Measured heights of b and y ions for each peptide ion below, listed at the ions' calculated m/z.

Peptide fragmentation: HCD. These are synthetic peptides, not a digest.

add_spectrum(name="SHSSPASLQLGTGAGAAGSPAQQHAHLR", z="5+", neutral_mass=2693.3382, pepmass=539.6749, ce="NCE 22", mass=[175.119, 225.098, 248.611, 327.646, 353.193, 382.204, 384.188, 399.162, 401.211, 424.890, 448.217, 448.569, 467.576, 480.760, 491.255, 504.759, 510.262, 529.286, 533.270, 543.945, 562.952, 567.252, 572.802, 583.794, 600.647, 601.313, 612.304, 636.831, 643.333, 647.823, 654.284, 672.350, 676.334, 700.861, 711.852, 736.379, 764.890, 767.368, 775.882, 843.925, 895.427, 1008.511], int=[1, 1, 1, 4, 12, 6, 16, 2, 2, 7, 19, 3, 2, 2, 2, 18, 6, 56, 5, 6, 15, 7, 16, 2, 19, 100, 3, 54, 10, 3, 21, 10, 14, 26, 9, 5, 7, 9, 1, 4, 13, 1], ann=["y1", "b2", "b5++", "b7++", "y9+++", "y10+++", "b8++", "b4", "y11+++", "y12+++", "b9++", "y13+++", "y14+++", "y8++", "y15+++", "b10++", "y16+++", "y9++", "b11++", "y17+++", "y18+++", "b6", "y10++", "b12++", "y19+++", "y11++", "b13++", "y12++", "y20+++", "b14++", "b7", "y13++", "b15++", "y14++", "b16++", "y15++", "y16++", "b8", "b18++", "y18++", "b9", "b10"])

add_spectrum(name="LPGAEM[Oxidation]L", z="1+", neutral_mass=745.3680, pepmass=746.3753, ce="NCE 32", mass=[211.144, 268.166, 279.137, 339.203, 408.180, 468.245, 615.281, 633.291], int=[8, 15, 26, 19, 8, 44, 21, 100], ann=["b2", "b3", "y2", "b4", "y3", "b5", "b6", "y6"])

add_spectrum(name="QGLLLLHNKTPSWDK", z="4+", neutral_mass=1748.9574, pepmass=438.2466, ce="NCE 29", mass=[147.113, 186.087, 262.140, 299.171, 316.656, 367.179, 371.521, 409.216, 412.255, 446.910, 448.219, 484.605, 488.248, 522.300, 535.251, 541.307, 556.778, 613.320, 632.304, 669.862, 726.404, 733.352, 975.489], int=[55, 5, 16, 6, 66, 7, 19, 15, 5, 38, 18, 27, 11, 4, 28, 5, 81, 49, 100, 38, 27, 15, 13], ann=["y1", "b2", "y2", "b3", "y5++", "y6++", "y9+++", "y10+++", "b4", "y11+++", "y3", "y12+++", "y8++", "y13+++", "y4", "y14+++", "y9++", "y10++", "y5", "y11++", "y12++", "y6", "y8"])

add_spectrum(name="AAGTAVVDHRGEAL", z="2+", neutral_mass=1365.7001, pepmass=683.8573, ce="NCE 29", mass=[143.081, 200.103, 203.139, 301.151, 372.188, 448.733, 471.256, 489.759, 498.267, 518.270, 533.786, 545.304, 570.325, 582.791, 584.309, 612.820, 618.310, 648.339, 682.363, 685.352, 797.390, 822.410, 896.458, 978.512, 995.527, 1066.564, 1167.612, 1224.633], int=[13, 9, 2, 23, 31, 6, 25, 5, 14, 1, 22, 11, 6, 33, 20, 68, 37, 27, 72, 6, 60, 3, 100, 4, 61, 37, 3, 12], ann=["b2", "b3", "y2", "b4", "b5", "y8++", "b6", "b10++", "y9++", "b11++", "y10++", "y5", "b7", "b12++", "y11++", "y12++", "b13++", "y13++", "y6", "b8", "y7", "b9", "y8", "b10", "y9", "y10", "y11", "y12"])

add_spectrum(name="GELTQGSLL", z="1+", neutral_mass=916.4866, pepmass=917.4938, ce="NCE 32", mass=[187.071, 300.155, 401.203, 517.298, 586.283, 673.315, 786.399], int=[77, 69, 100, 40, 27, 30, 25], ann=["b2", "b3", "b4", "y5", "b6", "b7", "b8"])

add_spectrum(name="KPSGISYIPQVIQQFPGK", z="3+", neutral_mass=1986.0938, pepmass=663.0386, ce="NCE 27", mass=[147.113, 204.134, 226.155, 242.150, 301.187, 352.690, 370.208, 409.232, 423.740, 448.255, 458.766, 472.266, 483.293, 522.795, 536.295, 570.325, 571.322, 576.314, 585.830, 642.372, 704.373, 706.401, 733.388, 752.912, 770.430, 809.454, 817.457, 843.964, 846.472, 916.525, 1044.584, 1071.583, 1141.636, 1170.652, 1283.736], int=[2, 4, 1, 7, 29, 2, 4, 6, 2, 10, 1, 3, 3, 2, 7, 4, 100, 9, 11, 2, 21, 3, 37, 5, 3, 3, 33, 2, 87, 22, 5, 12, 22, 8, 2], ann=["y1", "y2", "b2", "b5++", "y3", "y6++", "b4", "y7++", "b8++", "y4", "y8++", "b9++", "b5", "y9++", "b10++", "b6", "y10++", "y5", "b11++", "b12++", "y6", "b13++", "b7", "y13++", "b14++", "y14++", "y7", "b15++", "b8", "y8", "y9", "b10", "y10", "b11", "b12"])